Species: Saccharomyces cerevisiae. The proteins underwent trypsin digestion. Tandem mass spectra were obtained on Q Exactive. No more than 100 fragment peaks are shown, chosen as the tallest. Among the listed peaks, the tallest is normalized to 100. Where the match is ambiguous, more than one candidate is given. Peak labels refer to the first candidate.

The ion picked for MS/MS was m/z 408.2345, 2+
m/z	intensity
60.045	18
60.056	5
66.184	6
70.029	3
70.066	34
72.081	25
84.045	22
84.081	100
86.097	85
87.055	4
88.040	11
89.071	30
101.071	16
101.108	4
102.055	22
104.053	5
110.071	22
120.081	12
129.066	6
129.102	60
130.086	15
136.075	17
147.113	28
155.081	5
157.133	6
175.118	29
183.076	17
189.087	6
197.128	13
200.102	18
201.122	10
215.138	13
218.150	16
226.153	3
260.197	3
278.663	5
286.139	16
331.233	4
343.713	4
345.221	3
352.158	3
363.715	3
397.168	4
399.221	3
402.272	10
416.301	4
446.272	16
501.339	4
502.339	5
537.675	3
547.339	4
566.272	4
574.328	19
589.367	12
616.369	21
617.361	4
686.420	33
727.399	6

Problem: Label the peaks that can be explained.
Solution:
| m/z | ion |
|---|---|
| 147.113 | y1 |
| 218.150 | y2 |
| 331.233 | y3 |
| 402.272 | y4 |
| 501.339 | y5 |
| 616.369 | y6 |
| 200.102 | b2 |
| 129.102 | y1-H2O |
| 130.086 | y1-NH3 |
| 201.122 | y2-NH3 |
| 727.399 | y7-NH3 |
| 183.076 | b2-NH3 |
| 397.168 | b4-NH3 |
| 286.139 | internal DVA |
| 399.221 | internal DVAL |
| 72.081 | imm V |
| 84.045 | imm Q-NH3 |
| 84.081 | imm K-NH3 |
| 86.097 | imm L/I |
| 88.040 | imm D |
| 101.071 | imm Q |
| 101.108 | imm K |

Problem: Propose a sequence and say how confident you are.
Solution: {"AQDVALAK": "99%"}